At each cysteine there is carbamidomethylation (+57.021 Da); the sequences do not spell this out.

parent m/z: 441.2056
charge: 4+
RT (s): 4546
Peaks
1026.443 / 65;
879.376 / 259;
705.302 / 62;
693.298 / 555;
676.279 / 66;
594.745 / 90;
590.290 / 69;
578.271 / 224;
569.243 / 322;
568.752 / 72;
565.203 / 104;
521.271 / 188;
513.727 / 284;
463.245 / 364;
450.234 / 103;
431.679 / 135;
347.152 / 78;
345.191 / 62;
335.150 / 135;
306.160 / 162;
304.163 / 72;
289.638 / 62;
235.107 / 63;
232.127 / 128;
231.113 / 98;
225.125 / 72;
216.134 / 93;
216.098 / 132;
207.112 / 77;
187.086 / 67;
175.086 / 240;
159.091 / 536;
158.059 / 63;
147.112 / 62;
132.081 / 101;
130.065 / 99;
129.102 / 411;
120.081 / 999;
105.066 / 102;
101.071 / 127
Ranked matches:
* SKFSASQFWDDCRK, 0.99
Molecular formula: C77H112N22O24S | Precursor error: -0.4 ppm | Cleavages seen: 9 of 13 | From protein: Long-chain fatty acid transport protein 2 (Slc27a2, O35488) | Residues: 290-303 | Precursor neutral mass: 1760.793 Da | Order taken from the database: S1-K2, F3-S4, S6-Q7, C12-R13
Fragment assignments:
101.071 → Imm-Q
120.081 → Imm-F
129.102 → y1-H2O+
147.112 → y1+
159.091 → Imm-W
207.112 → int FS-CO
216.098 → int SQ
216.134 → b2+
232.127 → y3++
235.107 → int FS
289.638 → y4++
345.191 → b3-H2O+
347.152 → y5++
431.679 → y6-NH3++
450.234 → b4+
463.245 → y3+
513.727 → y7++
521.271 → b5+
568.752 → y8-H2O++
569.243 → y8-NH3++
578.271 → y4+
590.290 → b6-H2O+
693.298 → y5+
879.376 → y6+
1026.443 → y7+

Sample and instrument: Species sampled: Mus musculus. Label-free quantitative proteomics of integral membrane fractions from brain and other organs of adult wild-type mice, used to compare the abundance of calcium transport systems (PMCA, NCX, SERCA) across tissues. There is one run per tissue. Experimental condition: genotype: wild type; material: kidney; extract: integral membrane fraction (carbonate-extracted); time: adult. The peptides result from digestion with trypsin.